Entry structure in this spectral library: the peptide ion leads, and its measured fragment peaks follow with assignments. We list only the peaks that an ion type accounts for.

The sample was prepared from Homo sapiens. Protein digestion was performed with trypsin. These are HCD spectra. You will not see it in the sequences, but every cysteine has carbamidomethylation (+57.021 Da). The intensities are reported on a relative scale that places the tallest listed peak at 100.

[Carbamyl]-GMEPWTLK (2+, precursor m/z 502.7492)
129.102 17 y1-H2O
130.086 12 y1-NH3
147.113 32 y1
159.092 19 immonium W
187.144 6 int. TL-CO
204.080 22 a2
215.139 4 int. TL
232.075 100 b2
256.145 12 int. PW-CO
260.140 9 int. WT-CO
260.197 21 y2
270.124 8 int. WT-H2O
284.140 25 int. PW
288.135 7 int. WT
343.235 5 y3-H2O
361.118 6 b3
361.245 51 y3
367.177 17 int. PWT-H2O
385.187 36 int. PWT
498.271 7 int. PWTL
514.230 6 int. EPWT
529.314 4 y4-H2O
547.324 21 y4
626.367 8 y5-H2O
644.378 85 y5
755.410 49 y6-H2O
773.421 28 y6
How sure: 99%

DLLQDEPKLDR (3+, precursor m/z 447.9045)
101.071 8 immonium Q
102.055 14 immonium E
112.087 5 immonium R-NH3
158.092 7 y1-NH3
175.119 54 y1
201.123 100 a2
226.155 14 int. PK
229.118 10 b2
244.092 6 int. QD
290.145 6 y2
314.692 10 y5++
370.208 6 y6-H2O++
403.230 15 y3
531.325 9 y4
628.377 23 y5
872.448 6 y7
How sure: 99%